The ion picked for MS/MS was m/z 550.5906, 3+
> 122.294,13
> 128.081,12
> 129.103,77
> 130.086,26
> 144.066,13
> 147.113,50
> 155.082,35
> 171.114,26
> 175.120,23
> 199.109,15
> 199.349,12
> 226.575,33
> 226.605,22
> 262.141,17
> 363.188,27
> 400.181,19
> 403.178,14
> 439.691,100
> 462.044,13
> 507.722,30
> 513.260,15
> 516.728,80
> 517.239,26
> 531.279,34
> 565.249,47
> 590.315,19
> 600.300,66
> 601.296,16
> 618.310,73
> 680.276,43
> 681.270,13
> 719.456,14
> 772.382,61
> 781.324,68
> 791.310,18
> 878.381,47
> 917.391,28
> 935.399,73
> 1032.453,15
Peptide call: KSDSLSPGPTDSDTDK
Match confidence: almost certain
Calculated monoisotopic mass: 1648.7428 Da; Precursor mass error: +4.3 ppm; Bond coverage: 10 of 15; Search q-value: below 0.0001; Precursor neutral mass: 1648.750 Da
Interpreted peaks: y(1)-H2O 129.103; y(1)-NH3 130.086; y(1) 147.113; PG internal 155.082; b(2)-NH3 199.109; y(2) 262.141; y(3) 363.188; b(4)-H2O 400.181; y(8)²⁺ 439.691; y(10)-H2O²⁺ 507.722; y(10)²⁺ 516.728; b(5) 531.279; y(5) 565.249; a(6) 590.315; b(6)-H2O 600.300; b(6) 618.310; y(6) 680.276; b(8) 772.382; y(7) 781.324; y(8) 878.381; y(9)-H2O 917.391; y(9) 935.399; y(10) 1032.453

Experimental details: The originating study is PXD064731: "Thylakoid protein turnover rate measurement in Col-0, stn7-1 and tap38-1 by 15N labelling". Sample from Arabidopsis thaliana. Sample details: strain: Col-0; genotype: wild type; treatment: 15N metabolic labelling. Digest: trypsin. The fragmentation method was HCD, and the measurements were made on Orbitrap Exploris 240.